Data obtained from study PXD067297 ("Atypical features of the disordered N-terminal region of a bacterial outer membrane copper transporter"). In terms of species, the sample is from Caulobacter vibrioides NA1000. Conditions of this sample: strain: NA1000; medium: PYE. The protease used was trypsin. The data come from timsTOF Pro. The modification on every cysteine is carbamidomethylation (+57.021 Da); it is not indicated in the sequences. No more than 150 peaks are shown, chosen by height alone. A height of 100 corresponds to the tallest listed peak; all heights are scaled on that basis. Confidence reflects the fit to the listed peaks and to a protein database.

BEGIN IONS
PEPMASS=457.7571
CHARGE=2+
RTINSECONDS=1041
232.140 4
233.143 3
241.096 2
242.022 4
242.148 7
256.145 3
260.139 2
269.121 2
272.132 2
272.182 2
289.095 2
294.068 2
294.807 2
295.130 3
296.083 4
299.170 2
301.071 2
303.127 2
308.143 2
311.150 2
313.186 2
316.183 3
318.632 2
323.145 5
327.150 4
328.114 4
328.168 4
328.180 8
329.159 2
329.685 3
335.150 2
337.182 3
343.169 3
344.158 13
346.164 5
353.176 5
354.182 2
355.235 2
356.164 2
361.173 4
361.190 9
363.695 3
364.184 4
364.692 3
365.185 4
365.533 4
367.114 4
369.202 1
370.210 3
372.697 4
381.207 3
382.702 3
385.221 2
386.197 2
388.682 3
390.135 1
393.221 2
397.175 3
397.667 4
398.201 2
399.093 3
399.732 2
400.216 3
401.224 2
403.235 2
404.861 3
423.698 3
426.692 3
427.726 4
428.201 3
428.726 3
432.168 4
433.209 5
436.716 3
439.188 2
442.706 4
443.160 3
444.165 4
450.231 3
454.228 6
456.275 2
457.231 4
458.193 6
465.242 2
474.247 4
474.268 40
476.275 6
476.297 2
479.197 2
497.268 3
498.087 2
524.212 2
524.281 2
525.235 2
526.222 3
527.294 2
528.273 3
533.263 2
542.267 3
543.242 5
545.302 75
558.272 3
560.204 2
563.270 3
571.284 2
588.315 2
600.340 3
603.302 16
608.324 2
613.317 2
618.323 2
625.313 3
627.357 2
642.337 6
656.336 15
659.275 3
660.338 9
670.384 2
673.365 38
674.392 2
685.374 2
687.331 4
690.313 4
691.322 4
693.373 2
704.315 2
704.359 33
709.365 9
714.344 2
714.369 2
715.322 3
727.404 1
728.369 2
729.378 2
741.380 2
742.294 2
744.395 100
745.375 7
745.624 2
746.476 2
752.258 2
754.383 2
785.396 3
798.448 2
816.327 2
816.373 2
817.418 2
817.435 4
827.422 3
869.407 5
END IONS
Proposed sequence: AVAQALEGR
ID confidence: confident, 99%
Could also be: n/a
PTMs: none | Formula: C38H67N13O13 | Error: +1.7 ppm | Intensity explained: 46% | From protein: 4-hydroxy-tetrahydrodipicolinate reductase (dapB, Q9A2L1) | Species: Caulobacter vibrioides | Precursor neutral mass: 913.500 Da | Order not fixed by the main ion series: A1-V2, G8-R9
Peaks accounted for: y7 744.395; y5 545.302; y4 474.268; y6 673.365; y6-NH3 656.336; y3-NH3 344.158; y3 361.190; y6-H2O^2 328.180; b3 242.148; b4-NH3 353.176; y7-NH3^2 364.184; y2 232.140; y7^2 372.697; y3-H2O 343.169; y6^2 337.182; b4 370.210; y5-NH3 528.273; y7-H2O^2 363.695; internal QAL 313.186; internal VAQ 299.170; y5-H2O 527.294; b4-NH3 M+1 354.182